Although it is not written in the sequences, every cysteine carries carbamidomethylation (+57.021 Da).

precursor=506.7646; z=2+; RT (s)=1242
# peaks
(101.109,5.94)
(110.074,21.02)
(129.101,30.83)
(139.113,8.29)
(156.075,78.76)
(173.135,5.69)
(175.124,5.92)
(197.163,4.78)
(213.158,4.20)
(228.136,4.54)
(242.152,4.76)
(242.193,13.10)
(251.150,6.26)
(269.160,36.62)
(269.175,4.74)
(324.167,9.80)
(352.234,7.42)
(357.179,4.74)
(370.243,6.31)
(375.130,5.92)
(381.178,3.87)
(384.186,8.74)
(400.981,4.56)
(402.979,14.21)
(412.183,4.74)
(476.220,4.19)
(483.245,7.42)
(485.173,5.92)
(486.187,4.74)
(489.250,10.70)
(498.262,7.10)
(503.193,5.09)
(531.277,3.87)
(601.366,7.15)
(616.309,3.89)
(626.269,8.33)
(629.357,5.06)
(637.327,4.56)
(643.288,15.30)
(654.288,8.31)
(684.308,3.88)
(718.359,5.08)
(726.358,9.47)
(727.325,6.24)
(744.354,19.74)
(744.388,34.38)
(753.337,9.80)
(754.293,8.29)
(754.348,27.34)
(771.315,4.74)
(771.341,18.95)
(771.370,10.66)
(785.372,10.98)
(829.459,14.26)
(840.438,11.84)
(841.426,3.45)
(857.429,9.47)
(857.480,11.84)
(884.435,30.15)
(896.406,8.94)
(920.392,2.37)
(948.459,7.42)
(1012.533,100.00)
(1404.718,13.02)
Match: KLQCVDLH
Conf.: firm
Modified residues: only the fixed ones
Share of listed intensity explained: 34%
Bonds covered: 6 of 7
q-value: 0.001
Observed mass: 1011.515 Da
Peptide ends: one end was not made by the enzyme
Assigned peaks: 156.075 is y1+; 269.160 is y2+; 884.435 is y7+; 110.074 is imm(H); 771.341 is y6+; 643.288 is y5+; 753.337 is y6-H2O+; 726.358 is b6-H2O+; 384.186 is y3+; 352.234 is b3-H2O+; 370.243 is b3+; 251.150 is y2-H2O+; 101.109 is a1+; 375.130 is int(CVD); 503.193 is int(QCVD)

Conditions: Organisms in this study: Pan troglodytes and Pongo pygmaeus. Recorded for this sample: material: seminal plasma. Proteolytic enzyme: trypsin. Instrument for these spectra: Orbitrap Fusion.